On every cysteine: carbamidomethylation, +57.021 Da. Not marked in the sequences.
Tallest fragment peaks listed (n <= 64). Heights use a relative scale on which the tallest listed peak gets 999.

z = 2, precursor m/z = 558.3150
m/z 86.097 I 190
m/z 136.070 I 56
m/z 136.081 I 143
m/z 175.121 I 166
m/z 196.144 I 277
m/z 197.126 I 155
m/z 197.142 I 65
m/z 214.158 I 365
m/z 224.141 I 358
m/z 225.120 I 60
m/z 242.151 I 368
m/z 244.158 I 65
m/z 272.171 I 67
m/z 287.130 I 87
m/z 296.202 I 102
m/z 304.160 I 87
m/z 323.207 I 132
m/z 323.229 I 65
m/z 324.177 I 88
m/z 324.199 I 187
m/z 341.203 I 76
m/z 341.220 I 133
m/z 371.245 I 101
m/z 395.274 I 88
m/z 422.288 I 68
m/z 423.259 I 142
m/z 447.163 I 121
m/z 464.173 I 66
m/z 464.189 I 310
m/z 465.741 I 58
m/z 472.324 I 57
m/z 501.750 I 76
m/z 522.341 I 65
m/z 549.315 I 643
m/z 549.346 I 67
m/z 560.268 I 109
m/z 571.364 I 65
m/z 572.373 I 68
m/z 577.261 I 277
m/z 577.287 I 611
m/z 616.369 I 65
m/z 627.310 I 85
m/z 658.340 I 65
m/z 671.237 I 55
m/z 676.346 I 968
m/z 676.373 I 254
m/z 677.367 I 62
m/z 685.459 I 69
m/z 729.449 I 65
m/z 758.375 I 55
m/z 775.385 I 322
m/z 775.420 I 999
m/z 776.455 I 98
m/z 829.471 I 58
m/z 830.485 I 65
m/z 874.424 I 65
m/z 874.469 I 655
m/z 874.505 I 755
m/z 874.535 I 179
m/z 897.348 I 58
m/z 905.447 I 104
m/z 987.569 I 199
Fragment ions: 175.121 y1 +R, 304.160 y2 +E, 464.189 y3 +C, 577.287 y4 +L, 676.346 y5 +V, 775.420 y6 +V, 874.469 y7 +V, 987.569 y8 +L, 242.151 b2 +QL, 341.220 b3 +V, 287.130 y2-NH3, 447.163 y3-NH3, 658.340 y5-H2O, 758.375 y6-NH3, 224.141 b2-H2O, 225.120 b2-NH3, 323.207 b3-H2O, 423.259 b4-NH3, 214.158 a2, 549.315 prec-H2O^2, 86.097 immonium L/I
Call: QLVVVLCER
Estimated probability: 0.99
Modified residues: only the fixed ones | Precursor error: -1.3 ppm | Bond coverage: 8 of 8 | Protein match: Nuclear pore complex protein Nup160 (NUP160, Q12769) | Protein positions: 1036-1044 | Precursor neutral mass: 1114.615 Da | Order taken from the database: none

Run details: Material from Homo sapiens was analysed. The sample: strain: 585A1 induced pluripotent stem cell line; material: cells. Digestion of the proteins employed trypsin. Spectrometer: TripleTOF 5600.